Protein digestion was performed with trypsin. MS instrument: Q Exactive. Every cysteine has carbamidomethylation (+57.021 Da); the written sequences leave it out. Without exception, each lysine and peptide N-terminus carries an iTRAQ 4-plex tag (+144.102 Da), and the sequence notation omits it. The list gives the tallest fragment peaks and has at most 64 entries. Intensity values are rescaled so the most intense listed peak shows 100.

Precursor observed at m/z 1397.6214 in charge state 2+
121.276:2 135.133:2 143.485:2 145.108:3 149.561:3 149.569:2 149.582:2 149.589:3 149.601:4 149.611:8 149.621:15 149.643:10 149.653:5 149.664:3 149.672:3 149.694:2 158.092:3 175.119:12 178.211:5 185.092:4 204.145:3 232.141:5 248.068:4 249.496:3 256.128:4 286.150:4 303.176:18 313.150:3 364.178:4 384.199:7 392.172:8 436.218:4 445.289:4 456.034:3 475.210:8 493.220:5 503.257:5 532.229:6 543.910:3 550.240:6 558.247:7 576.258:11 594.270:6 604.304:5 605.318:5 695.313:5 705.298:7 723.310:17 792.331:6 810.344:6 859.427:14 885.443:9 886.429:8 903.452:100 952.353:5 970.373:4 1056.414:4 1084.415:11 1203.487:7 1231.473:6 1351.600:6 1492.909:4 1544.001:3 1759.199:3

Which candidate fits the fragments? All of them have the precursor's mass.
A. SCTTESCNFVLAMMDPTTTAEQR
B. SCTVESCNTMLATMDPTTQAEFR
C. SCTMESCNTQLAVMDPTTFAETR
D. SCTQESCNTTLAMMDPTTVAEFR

A, that is, SCTTESCNFVLAMMDPTTTAEQR.

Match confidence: 0.99
Fragment matches:
ion	m/z
y1	175.119
y2	303.176
y4	503.257
y5	604.304
y8	903.452
y12	1351.600
b1	232.141
b2	392.172
b3	493.220
b4	594.270
b5	723.310
b6	810.344
b7	970.373
b8	1084.415
b9	1231.473
y1-NH3	158.092
y2-NH3	286.150
y8-H2O	885.443
y8-NH3	886.429
b3-H2O	475.210
b4-H2O	576.258
b5-H2O	705.298
b6-H2O	792.331
b7-H2O	952.353
a1	204.145
a2	364.178
a5	695.313
a8	1056.414
a9	1203.487
internal SC	248.068
tag ion	145.108